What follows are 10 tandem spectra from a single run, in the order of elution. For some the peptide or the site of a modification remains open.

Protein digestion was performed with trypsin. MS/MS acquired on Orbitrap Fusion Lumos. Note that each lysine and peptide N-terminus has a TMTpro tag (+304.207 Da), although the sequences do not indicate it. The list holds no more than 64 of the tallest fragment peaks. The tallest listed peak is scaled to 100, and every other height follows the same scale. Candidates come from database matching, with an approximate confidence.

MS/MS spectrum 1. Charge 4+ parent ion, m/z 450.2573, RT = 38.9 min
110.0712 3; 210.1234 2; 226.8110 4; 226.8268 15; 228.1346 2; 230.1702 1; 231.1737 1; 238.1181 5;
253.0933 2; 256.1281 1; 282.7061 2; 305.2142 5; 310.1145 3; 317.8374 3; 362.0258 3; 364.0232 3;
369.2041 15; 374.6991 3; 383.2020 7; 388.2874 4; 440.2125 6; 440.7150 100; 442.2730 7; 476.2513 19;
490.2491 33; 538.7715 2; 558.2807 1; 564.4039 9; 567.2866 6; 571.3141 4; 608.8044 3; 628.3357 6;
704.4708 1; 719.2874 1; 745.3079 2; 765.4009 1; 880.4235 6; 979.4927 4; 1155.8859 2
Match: HEGHDVPGTLK [confident, 99%]
Modified residues: only the fixed ones
Specificity: one end was not made by the enzyme
Fragment matches: 564.4039 = y2 | 282.7061 = y2²⁺ | 442.2730 = b1 | 571.3141 = b2 | 628.3357 = b3 | 765.4009 = b4 | 383.2020 = b4²⁺ | 880.4235 = b5 | 440.7150 = b5²⁺ | 979.4927 = b6 | 490.2491 = b6²⁺ | 538.7715 = b7²⁺ | 567.2866 = b8²⁺ | 558.2807 = b8-H2O²⁺ | 608.8044 = b9-H2O²⁺ | 238.1181 = PGT-H2O internal | 253.0933 = HD internal | 256.1281 = PGT internal | 310.1145 = GHD internal | 110.0712 = immonium H | 305.2142 = cleaved tag

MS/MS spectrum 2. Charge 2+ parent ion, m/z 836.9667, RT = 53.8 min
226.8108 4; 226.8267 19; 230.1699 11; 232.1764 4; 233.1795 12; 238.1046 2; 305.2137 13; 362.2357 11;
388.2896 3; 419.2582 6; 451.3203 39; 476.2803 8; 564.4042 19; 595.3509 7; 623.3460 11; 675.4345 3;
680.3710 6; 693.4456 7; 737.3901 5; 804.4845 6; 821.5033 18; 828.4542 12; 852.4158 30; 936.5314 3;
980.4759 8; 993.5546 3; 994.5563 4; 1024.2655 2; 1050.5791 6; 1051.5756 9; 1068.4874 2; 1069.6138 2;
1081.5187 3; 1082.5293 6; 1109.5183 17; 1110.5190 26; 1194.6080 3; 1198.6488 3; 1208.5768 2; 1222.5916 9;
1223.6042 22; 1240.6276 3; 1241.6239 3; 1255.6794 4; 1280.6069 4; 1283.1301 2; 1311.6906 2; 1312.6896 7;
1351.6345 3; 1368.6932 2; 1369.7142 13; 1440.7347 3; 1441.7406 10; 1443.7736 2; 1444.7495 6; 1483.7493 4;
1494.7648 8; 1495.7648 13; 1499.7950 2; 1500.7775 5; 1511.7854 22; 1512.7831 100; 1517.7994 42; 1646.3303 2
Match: GGGFGGDQELK [probable, 90%]
Modified residues: only the fixed ones
Fragment matches: 451.3203 = y1 | 564.4042 = y2 | 693.4456 = y3 | 821.5033 = y4 | 936.5314 = y5 | 993.5546 = y6 | 1050.5791 = y7 | 1311.6906 = y10 | 362.2357 = b1 | 419.2582 = b2 | 476.2803 = b3 | 623.3460 = b4 | 680.3710 = b5 | 737.3901 = b6 | 852.4158 = b7 | 980.4759 = b8 | 1109.5183 = b9 | 1222.5916 = b10 | 675.4345 = y3-H2O | 804.4845 = y4-NH3 | 595.3509 = a4 | 1081.5187 = a9 | 1194.6080 = a10 | 828.4542 = precursor-NH3²⁺ | 305.2137 = cleaved tag | 994.5563 = y6+i

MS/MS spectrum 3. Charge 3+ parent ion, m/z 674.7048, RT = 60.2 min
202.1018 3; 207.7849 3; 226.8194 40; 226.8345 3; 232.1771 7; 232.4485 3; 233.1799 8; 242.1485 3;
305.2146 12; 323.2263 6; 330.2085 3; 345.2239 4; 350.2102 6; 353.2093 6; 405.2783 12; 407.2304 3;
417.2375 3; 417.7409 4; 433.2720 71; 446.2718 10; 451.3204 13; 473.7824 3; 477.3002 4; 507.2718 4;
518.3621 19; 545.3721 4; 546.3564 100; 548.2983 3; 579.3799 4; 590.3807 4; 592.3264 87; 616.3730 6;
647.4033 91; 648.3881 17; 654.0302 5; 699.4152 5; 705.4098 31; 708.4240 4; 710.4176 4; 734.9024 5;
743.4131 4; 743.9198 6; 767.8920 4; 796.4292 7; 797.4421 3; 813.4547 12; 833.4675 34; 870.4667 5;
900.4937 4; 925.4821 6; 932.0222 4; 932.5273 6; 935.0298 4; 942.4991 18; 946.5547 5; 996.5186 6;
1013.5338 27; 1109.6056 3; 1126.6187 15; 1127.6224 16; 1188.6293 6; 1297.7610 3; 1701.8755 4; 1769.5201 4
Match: ATDIQLAENMGINGLR at M+2 [possible, 50%]
Fragment matches: 345.2239 = y3 | 477.3002 = b2 | 592.3264 = b3 | 705.4098 = b4 | 833.4675 = b5 | 946.5547 = b6 | 305.2146 = cleaved tag

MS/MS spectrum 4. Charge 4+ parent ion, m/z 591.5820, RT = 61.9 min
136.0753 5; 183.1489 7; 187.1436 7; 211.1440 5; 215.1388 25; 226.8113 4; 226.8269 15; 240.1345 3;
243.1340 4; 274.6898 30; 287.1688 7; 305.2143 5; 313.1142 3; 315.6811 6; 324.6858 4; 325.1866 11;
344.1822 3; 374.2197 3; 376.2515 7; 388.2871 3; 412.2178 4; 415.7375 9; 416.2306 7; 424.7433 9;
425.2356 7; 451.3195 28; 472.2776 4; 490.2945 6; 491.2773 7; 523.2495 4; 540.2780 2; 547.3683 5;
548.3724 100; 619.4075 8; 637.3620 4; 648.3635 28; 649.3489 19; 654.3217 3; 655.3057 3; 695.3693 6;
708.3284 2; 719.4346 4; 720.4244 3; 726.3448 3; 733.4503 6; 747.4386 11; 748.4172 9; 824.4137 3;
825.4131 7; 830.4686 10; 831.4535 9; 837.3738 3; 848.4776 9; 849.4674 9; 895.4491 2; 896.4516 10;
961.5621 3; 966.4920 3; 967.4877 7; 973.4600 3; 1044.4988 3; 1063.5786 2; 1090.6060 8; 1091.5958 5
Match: ANTGVTLEPIN[Deamidated]SQNAPK [likely, 65%]; alternatively ANTGVTLEPINSQ[Deamidated]NAPK [unlikely, 30%]
The doubt is over which residue is modified.
Fragment matches (first sequence): 451.3195 = y1 | 548.3724 = y2 | 274.6898 = y2²⁺ | 619.4075 = y3 | 733.4503 = y4 | 1063.5786 = y7 | 637.3620 = y9²⁺ | 376.2515 = b1 | 490.2945 = b2 | 648.3635 = b4 | 747.4386 = b5 | 848.4776 = b6 | 961.5621 = b7 | 1090.6060 = b8 | 849.4674 = y13-H2O²⁺ | 830.4686 = b6-H2O | 831.4535 = b6-NH3 | 719.4346 = a5 | 183.1489 = PI-CO internal | 187.1436 = TL-CO internal | 211.1440 = PI internal | 215.1388 = TL internal | 243.1340 = LE internal | 344.1822 = TLE internal | 655.3057 = PIN[Deamidated]SQN internal | 305.2143 = cleaved tag

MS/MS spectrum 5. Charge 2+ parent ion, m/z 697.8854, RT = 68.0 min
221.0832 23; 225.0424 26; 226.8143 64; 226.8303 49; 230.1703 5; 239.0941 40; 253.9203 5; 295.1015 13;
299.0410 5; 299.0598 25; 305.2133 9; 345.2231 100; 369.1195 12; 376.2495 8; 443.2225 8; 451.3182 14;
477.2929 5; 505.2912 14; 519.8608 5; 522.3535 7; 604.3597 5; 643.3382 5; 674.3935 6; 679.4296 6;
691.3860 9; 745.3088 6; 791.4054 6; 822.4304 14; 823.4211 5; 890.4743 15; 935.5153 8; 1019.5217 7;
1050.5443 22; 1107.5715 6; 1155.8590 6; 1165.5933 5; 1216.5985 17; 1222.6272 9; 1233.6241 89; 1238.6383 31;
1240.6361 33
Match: AQ[Deamidated]VSMLDGIR [confident, 99%]
Modified residues: deamidation on Q2
Fragment matches: 345.2231 = y3 | 791.4054 = y7 | 890.4743 = y8 | 1019.5217 = y9 | 376.2495 = b1 | 505.2912 = b2 | 604.3597 = b3 | 691.3860 = b4 | 822.4304 = b5 | 935.5153 = b6 | 1050.5443 = b7 | 1107.5715 = b8 | 443.2225 = y4-NH3 | 477.2929 = a2 | 305.2133 = cleaved tag

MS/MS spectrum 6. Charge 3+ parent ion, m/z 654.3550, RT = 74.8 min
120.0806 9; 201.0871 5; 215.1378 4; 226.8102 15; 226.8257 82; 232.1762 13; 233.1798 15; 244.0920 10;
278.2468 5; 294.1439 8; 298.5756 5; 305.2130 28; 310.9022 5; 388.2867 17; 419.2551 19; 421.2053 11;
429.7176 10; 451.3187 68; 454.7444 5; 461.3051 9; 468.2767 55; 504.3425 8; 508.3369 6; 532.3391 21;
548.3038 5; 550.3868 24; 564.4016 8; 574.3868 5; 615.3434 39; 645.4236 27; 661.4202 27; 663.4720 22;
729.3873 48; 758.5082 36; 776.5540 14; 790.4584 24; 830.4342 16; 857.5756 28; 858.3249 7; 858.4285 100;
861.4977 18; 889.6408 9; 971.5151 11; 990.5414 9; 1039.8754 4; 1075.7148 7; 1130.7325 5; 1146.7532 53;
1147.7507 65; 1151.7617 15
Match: YFNELEAEN[Ammonia-loss]IK [likely, 75%]
Fragment matches: 451.3187 = y1 | 564.4016 = y2 | 661.4202 = y3 | 790.4584 = y4 | 861.4977 = y5 | 990.5414 = y6 | 468.2767 = b1 | 615.3434 = b2 | 729.3873 = b3 | 858.4285 = b4 | 971.5151 = b5 | 830.4342 = a4 | 120.0806 = immonium F | 305.2130 = cleaved tag

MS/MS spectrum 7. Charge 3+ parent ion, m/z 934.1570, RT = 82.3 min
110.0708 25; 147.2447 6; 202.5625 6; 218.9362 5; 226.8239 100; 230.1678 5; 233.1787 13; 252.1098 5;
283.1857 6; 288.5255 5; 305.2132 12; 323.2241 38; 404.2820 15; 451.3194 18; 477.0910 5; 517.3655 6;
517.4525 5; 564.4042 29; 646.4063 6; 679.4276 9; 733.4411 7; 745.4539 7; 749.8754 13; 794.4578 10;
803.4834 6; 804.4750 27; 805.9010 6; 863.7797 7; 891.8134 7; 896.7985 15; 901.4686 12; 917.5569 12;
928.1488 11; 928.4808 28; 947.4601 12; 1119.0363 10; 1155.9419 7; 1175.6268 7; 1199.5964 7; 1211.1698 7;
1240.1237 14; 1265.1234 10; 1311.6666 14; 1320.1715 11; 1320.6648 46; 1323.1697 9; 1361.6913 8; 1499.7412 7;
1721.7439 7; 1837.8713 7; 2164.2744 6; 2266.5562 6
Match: VLESAIANAEHNDGAD[Dehydrated]IDDLK [possible, 45%]; alternatively VLESAIANAEHND[Dehydrated]GADIDDLK [possible, 40%]
The doubt is over which residue is modified.
Fragment matches (first sequence): 451.3194 = y1 | 564.4042 = y2 | 679.4276 = y3 | 794.4578 = y4 | 1361.6913 = y10 | 749.8754 = y11²⁺ | 404.2820 = b1 | 517.3655 = b2 | 646.4063 = b3 | 733.4411 = b4 | 804.4750 = b5 | 917.5569 = b6 | 947.4601 = b16²⁺ | 1119.0363 = b19²⁺ | 928.1488 = precursor-H2O³⁺ | 928.4808 = precursor-NH3³⁺ | 110.0708 = immonium H | 305.2132 = cleaved tag

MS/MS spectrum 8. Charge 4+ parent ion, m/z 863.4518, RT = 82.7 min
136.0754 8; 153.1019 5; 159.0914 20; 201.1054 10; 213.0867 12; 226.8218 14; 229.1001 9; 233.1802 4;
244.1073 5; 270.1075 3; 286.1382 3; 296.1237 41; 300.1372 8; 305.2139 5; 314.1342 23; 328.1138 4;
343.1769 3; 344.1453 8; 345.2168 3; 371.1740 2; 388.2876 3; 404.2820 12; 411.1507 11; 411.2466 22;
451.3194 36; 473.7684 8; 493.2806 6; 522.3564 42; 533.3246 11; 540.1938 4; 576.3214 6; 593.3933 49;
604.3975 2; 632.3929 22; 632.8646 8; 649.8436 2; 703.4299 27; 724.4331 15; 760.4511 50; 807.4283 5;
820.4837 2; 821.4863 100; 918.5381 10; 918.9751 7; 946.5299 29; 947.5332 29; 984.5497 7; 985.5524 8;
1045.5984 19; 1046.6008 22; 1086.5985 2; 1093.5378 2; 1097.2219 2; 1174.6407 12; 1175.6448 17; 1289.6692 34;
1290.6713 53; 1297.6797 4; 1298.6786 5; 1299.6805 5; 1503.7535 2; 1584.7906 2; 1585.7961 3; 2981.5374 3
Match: RLDEVYALYADPDADFDKLAAEQGR at M+1 [unlikely, 35%]
Fragment matches: 918.9751 = y14²⁺ | 1093.5378 = y17²⁺ | 345.2168 = b3²⁺ | 576.3214 = b7²⁺ | 632.8646 = b8²⁺ | 807.4283 = b11²⁺ | 136.0754 = immonium Y | 305.2139 = cleaved tag

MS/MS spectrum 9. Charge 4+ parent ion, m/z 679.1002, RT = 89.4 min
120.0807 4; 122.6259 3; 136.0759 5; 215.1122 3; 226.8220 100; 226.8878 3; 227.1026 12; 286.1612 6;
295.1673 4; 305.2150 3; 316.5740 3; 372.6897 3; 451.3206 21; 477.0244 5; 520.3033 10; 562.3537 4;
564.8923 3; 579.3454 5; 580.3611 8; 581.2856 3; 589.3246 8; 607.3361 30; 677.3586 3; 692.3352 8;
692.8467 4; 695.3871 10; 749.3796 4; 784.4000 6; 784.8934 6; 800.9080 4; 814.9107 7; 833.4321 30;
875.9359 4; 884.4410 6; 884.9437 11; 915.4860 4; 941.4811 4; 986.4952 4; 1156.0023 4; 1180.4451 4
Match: NTSPEIAEAIFEVAGYDEK plus a sodium ion in place of a proton (+21.982 Da), site not determined [probable, 90%]
Fragment matches: 451.3206 = y1 | 580.3611 = y2 | 695.3871 = y3 | 692.3352 = y9²⁺ | 784.4000 = y11²⁺ | 884.4410 = y13²⁺ | 520.3033 = b2 | 607.3361 = b3 | 833.4321 = b5 | 562.3537 = y2-H2O | 875.9359 = y13-NH3²⁺ | 589.3246 = b3-H2O | 579.3454 = a3 | 227.1026 = PE internal | 120.0807 = immonium F | 136.0759 = immonium Y | 305.2150 = cleaved tag | 884.9437 = y13²⁺+i

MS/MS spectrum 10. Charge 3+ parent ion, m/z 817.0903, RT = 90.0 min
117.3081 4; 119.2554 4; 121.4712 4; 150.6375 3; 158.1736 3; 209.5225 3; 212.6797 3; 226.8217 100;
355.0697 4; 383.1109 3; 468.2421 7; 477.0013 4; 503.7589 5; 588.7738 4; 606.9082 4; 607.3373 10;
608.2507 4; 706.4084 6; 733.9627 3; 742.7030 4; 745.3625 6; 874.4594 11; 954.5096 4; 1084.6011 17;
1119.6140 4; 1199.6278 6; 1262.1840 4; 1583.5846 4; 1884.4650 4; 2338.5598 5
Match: SSQVNDALMDPLSEVVDAVR [probable, 90%]
Modified residues: only the fixed ones
Specificity: one end was not made by the enzyme
Fragment matches: 874.4594 = y8 | 1084.6011 = y10 | 1199.6278 = y11 | 607.3373 = b3 | 706.4084 = b4